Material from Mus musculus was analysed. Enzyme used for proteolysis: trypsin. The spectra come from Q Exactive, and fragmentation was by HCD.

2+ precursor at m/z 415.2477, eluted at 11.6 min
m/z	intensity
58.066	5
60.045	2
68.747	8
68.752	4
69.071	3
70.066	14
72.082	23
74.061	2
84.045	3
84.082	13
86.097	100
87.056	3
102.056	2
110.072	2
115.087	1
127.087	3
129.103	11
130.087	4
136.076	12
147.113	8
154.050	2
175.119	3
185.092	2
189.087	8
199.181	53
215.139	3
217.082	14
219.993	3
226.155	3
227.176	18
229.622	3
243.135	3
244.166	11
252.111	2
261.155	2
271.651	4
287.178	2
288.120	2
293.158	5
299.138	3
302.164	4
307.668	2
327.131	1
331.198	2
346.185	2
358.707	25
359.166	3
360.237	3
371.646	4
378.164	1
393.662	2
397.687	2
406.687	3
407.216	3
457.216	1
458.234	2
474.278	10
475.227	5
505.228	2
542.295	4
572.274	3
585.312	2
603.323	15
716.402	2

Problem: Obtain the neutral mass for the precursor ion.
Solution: 828.481 Da. Working: subtract the proton mass 1.00728 from the m/z, then multiply by 2.

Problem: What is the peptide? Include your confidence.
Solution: ILENGRK
Confidence: firm

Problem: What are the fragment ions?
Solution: 86.097 = imm. L/I; 199.181 = a2; 358.707 = y6^2+; 227.176 = b2; 603.323 = y5; 84.082 = imm. K-NH3; 129.103 = y1-H2O; 474.278 = y4; 147.113 = y1; 293.158 = y5-H2O^2+; 302.164 = y5^2+; 130.087 = y1-NH3; 84.045 = imm. E-H2O; 87.056 = imm. N; 243.135 = internal LE; 215.139 = internal LE-CO; 360.237 = y3; 102.056 = imm. E; 716.402 = y6; 585.312 = y5-H2O; 457.216 = internal ENGR

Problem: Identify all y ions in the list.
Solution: y1, y3, y4, y5 and y6.